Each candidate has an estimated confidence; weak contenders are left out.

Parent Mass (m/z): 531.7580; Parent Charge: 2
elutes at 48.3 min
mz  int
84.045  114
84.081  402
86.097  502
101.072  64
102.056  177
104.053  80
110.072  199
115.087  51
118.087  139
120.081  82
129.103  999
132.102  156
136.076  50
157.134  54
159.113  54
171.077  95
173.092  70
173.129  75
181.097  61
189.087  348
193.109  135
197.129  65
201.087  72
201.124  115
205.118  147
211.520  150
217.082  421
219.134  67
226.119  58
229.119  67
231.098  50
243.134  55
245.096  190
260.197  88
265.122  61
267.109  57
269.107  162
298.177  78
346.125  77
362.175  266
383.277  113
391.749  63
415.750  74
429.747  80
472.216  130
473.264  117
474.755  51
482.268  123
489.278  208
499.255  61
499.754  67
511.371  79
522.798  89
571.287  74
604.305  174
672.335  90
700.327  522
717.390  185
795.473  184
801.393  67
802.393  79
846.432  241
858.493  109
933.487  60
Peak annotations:
132.10: y1
219.13: y2
489.28: y4
604.31: y5
717.39: y6
846.43: y7
217.08: b2
346.13: b3
201.12: y2-H2O
189.09: a2
84.05: imm. E-H2O
86.10: imm. L/I
102.06: imm. E
Best candidate: SEELDNRSL, probability 99%
Mods: none
Formula: C42H71N13O19
Mass error: +2.4 ppm
Matched intensity: 30%
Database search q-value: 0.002
Protein match: Structural maintenance of chromosomes protein 4 (SMC4, Q9NTJ3)
Protein's organism: Homo sapiens
Neutral mass: 1061.501 Da

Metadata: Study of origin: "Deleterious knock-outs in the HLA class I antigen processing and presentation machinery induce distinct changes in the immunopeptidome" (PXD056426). Organism of origin: Homo sapiens. Recorded for this sample: strain: HAP1; material: cultured cells; extract: HLA class I immunopeptides (W6/32 immunoprecipitation). Protease: none. MS/MS on Q Exactive HF, fragmentation by HCD.